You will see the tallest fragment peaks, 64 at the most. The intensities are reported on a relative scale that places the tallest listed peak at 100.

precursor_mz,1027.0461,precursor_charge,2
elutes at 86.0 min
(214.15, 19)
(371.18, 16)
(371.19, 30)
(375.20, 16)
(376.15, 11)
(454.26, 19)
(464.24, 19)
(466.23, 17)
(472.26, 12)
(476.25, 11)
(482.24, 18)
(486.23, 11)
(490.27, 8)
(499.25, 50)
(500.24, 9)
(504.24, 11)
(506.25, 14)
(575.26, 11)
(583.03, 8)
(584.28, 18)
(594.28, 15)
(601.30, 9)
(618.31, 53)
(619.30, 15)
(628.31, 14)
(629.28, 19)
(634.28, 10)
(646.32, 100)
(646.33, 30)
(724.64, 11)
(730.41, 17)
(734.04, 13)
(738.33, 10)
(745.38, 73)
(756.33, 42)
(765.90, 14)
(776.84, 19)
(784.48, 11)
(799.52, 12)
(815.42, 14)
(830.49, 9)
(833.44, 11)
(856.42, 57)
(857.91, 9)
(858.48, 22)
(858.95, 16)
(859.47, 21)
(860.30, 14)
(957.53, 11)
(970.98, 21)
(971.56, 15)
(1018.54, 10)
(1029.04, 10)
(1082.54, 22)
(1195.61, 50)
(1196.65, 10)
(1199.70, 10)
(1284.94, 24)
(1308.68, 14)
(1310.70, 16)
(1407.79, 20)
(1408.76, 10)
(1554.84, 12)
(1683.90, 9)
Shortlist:
* (+57.02)-LAEQFVLLNLVYETTDK | 75%
Observed mass: 2052.078 Da
Peak assignments:
mz,ion
464.24,y4
756.33,y6
1082.54,y9
1195.61,y10
1407.79,y12
1554.84,y13
371.19,b3
499.25,b4
646.32,b5
745.38,b6
858.48,b7
971.56,b8
575.26,y5-H2O
738.33,y6-H2O
646.33,y11-NH3^2+
833.44,y14-NH3^2+
628.31,b5-H2O
214.15,a2
1018.54,p-NH3^2+
375.20,internal QFV
504.24,internal EQFV

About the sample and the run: Sample from Homo sapiens. Conditions of this sample: material: esophagogastric junction tissue. Protease used: trypsin. Analysis was carried out on autoflex.